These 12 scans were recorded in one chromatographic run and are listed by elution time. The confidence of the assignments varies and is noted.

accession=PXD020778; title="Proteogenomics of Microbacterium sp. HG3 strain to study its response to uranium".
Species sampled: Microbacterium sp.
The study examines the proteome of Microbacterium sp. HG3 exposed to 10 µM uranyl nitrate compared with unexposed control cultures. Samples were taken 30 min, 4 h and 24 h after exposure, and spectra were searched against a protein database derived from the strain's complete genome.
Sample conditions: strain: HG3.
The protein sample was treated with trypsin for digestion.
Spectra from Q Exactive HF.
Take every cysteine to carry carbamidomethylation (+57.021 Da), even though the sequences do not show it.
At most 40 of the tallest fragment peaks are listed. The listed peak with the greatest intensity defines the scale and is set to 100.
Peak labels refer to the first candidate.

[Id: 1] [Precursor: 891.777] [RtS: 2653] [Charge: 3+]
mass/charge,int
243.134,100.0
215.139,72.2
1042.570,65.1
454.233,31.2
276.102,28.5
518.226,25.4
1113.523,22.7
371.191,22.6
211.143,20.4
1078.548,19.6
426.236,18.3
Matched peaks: y(10) = 1042.570; b(2) +LE = 243.134; b(4) +AG = 371.191; b(5) +M(ox) = 518.226; b(5)-CH4SO = 454.233; a(2) = 215.139; int. PL = 211.143; int. AGM(ox) = 276.102
Rank 1: LEAGM(ox)PLYGHELSTDTRPSQAGLGR isolated at M+1 (0.60)

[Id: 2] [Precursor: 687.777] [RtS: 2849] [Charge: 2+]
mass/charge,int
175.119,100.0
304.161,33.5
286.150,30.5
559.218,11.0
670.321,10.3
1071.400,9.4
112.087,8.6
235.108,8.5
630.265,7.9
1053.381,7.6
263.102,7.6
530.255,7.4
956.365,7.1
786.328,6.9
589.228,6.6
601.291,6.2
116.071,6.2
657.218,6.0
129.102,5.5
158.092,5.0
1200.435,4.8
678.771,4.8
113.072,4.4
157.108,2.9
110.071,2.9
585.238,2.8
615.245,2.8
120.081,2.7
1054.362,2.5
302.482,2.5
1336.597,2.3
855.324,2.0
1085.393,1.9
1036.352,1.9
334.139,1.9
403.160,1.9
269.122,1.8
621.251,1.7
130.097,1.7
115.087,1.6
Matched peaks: y(1) +R = 175.119; y(2) +E = 304.161; y(4) +PE = 530.255; y(5) +A = 601.291; y(11)++ = 630.265; b(2) +DF = 263.102; b(3) +A = 334.139; b(10) = 1071.400; b(11) +E = 1200.435; y(1)-H2O = 157.108; y(1)-NH3 = 158.092; y(2)-H2O = 286.150; y(6)-H2O = 670.321; b(4)-H2O = 403.160; b(10)-H2O = 1053.381; a(2) = 235.108; prec-H2O++ = 678.771; imm(R-NH3) = 112.087; imm(F) = 120.081
Rank 1: DFASIDSAPEER plus a calcium ion in place of two protons (+37.947 Da), site not determined (0.90)

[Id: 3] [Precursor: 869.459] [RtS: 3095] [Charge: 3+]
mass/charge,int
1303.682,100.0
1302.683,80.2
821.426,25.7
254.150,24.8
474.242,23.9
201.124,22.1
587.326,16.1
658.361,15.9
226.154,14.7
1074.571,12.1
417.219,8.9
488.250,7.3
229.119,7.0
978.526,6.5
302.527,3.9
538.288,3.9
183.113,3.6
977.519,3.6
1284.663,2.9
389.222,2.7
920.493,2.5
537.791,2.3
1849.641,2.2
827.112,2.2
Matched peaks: -
Rank 1: unidentified

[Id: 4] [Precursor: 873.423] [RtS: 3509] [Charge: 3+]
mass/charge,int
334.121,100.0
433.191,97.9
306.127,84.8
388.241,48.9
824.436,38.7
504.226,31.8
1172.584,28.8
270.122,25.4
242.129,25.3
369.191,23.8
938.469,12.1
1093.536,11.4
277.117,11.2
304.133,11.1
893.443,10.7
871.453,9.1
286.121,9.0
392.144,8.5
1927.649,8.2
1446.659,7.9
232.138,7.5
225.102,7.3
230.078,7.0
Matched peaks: y(3) +GRR = 388.241; y(19)++ = 893.443; b(2) +M(ox)W = 334.121; b(3) +V = 433.191; b(4) +A = 504.226; b(2)-CH4SO = 270.122; b(3)-CH4SO = 369.191; a(2) = 306.127; int. ND = 230.078
Rank 1: M(ox)WVAVNDGSGGGPVGIAEAQTTDGRR isolated at M+1 (0.55)

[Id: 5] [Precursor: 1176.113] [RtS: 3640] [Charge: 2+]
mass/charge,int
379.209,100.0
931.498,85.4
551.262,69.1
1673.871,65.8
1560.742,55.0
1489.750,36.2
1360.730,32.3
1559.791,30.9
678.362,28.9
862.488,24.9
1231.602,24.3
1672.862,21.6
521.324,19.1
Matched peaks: y(3) +FGR = 379.209; y(5) +GD = 551.262; y(9) = 931.498; y(15) = 1559.791; y(16) +L = 1672.862; b(6) = 678.362; b(8) +LA = 862.488; y(16) M+1 = 1673.871
Rank 1: VVVNHELAEQQTAPIAVGDFGR isolated at M+1 (0.90)
Matched intensity: 72%
Protein: Chromosomal replication initiator protein DnaA (dnaA, A0ACD4B6B5)
Location: 83-104

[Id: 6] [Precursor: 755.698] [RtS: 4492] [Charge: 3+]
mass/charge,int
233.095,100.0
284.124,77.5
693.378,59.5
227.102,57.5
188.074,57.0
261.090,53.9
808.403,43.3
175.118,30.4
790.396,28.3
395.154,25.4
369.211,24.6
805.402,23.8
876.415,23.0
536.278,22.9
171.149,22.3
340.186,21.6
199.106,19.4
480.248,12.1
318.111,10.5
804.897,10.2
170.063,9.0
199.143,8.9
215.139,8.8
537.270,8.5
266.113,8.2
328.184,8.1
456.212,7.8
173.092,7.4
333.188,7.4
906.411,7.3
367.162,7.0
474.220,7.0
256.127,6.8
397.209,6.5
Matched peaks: y(1) +R = 175.118; y(3) +GT = 333.188; y(6) +GRF = 693.378; y(7) +N(deam) = 808.403; y(15)++ = 804.897; b(2) +ME = 261.090; b(3) +G = 318.111; y(7)-H2O = 790.396; y(8)-NH3 = 906.411; a(2) = 233.095; int. TA = 173.092; int. PE-CO = 199.106; int. IT = 215.139; int. PE = 227.102; int. EGP-H2O = 266.113; int. EGP = 284.124; int. VLD = 328.184; int. PEI = 340.186; int. GPEI = 397.209
Rank 1: MEGPEITATEAVLDN(deam)GRFGTR (0.70)

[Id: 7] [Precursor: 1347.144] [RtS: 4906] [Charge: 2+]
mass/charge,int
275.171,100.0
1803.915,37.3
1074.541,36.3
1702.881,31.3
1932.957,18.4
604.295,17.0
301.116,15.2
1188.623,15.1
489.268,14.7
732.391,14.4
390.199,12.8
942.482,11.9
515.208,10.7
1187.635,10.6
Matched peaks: y(3) +GAK = 275.171; y(4) +D = 390.199; y(5) +V = 489.268; y(6) +D = 604.295; y(7) +K = 732.391; y(10) +DQV = 1074.541; y(11) +I = 1187.635; b(3) +NGE = 301.116; b(5) +VD = 515.208; y(9)-NH3 = 942.482
Rank 1: NGEVDM(ox)VETGSQELIDQVKDVDGAK isolated at M+1 (0.85)
Matched intensity: 70%

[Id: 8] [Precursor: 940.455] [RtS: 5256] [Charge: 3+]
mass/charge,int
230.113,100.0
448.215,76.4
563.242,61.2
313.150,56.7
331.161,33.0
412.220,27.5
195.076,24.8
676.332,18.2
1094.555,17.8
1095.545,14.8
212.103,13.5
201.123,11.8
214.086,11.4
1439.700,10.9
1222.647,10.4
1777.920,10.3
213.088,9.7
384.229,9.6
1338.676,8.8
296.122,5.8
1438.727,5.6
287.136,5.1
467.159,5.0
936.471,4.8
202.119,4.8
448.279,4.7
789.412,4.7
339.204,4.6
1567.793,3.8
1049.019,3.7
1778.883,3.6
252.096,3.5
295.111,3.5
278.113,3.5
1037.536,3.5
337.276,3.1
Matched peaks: y(4) = 448.215; y(5) +N(deam) = 563.242; y(6) +I = 676.332; y(7) +I = 789.412; y(8) +F = 936.471; y(9) +T = 1037.536; y(10) +G = 1094.555; y(11) +K = 1222.647; y(13) +TD = 1438.727; b(2) +TQ = 230.113; b(3) +T = 331.161; y(2)-NH3 = 287.136; b(2)-H2O = 212.103; b(2)-NH3 = 213.088; b(3)-H2O = 313.150; b(4)-H2O = 412.220; a(2) = 202.119; int. TV = 201.123; int. FM(ox) = 295.111; int. PLQ = 339.204; int. FM(ox)GD = 467.159
Rank 1: TQTVFM(ox)GDFPLQTDKGTFIIN(deam)GSER (0.90)
Matched intensity: 80%

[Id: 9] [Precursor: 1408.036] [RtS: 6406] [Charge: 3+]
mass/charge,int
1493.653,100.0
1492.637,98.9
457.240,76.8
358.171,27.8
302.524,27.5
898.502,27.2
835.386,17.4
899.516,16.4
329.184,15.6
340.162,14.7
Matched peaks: y(7) = 835.386; y(13) = 1492.637; b(4) = 329.184; b(6) +GA = 457.240; b(10) = 898.502; y(13) M+1 = 1493.653
Rank 1: AAVSGAISQLVGLEVVEVNVEVNDVHVPSDDKDEEESRVS isolated at M+2 (0.45) or AAVSGAISQLVGLEVVEVNVEVN(deam)DVHVPSDDKDEEESRVS isolated at M+1 (0.05) or AAVSGAISQLVGLEVVEVN(deam)VEVNDVHVPSDDKDEEESRVS isolated at M+1 (0.05)

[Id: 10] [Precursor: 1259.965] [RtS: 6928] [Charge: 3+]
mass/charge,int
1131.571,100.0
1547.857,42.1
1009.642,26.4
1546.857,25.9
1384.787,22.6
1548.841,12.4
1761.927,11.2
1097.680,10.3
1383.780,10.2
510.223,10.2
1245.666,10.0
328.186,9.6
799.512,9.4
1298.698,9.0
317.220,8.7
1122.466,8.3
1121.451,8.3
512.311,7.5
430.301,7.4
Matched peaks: y(10) = 1131.571; b(3) +DVI = 328.186; b(5) +LA = 512.311; b(14) = 1298.698; int. PPADE = 510.223
Rank 1: DVILATKPSAGSSAPPADEFYWDLLPLDSTQSIDR isolated at M+2 (0.60)

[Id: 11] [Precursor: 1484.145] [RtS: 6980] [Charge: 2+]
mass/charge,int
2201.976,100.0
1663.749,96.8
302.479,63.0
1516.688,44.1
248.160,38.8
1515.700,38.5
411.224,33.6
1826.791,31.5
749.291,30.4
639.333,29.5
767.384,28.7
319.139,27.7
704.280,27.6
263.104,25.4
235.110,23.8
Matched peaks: y(2) +TK = 248.160; y(3) +Y = 411.224; y(5) +DL = 639.333; y(6) +Q = 767.384; y(13) = 1516.688; y(14) +F = 1663.749; y(15) +Y = 1826.791; y(18) +PDY = 2201.976; b(2) +DF = 263.104; b(7)-NH3 = 749.291; a(2) = 235.110; int. FGN = 319.139
Rank 1: DFGNFANPDYYFGYDN(deam)AEVQDLYTK (0.85)
Matched intensity: 80%

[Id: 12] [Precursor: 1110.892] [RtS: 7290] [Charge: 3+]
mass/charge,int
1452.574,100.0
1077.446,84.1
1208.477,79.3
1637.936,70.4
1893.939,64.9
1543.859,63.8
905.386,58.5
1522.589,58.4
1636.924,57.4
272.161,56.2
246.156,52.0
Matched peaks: y(2) +AR = 246.156; y(8) = 905.386; y(10) +GD = 1077.446; y(11) +M = 1208.477; y(14) +ANE = 1522.589; b(3) +ITG = 272.161; b(15) = 1636.924; b(15) M+1 = 1637.936
Rank 1: ITGIAQRLDDLEVLVGLANEMGDEDSAQEAR isolated at M+2 (0.55)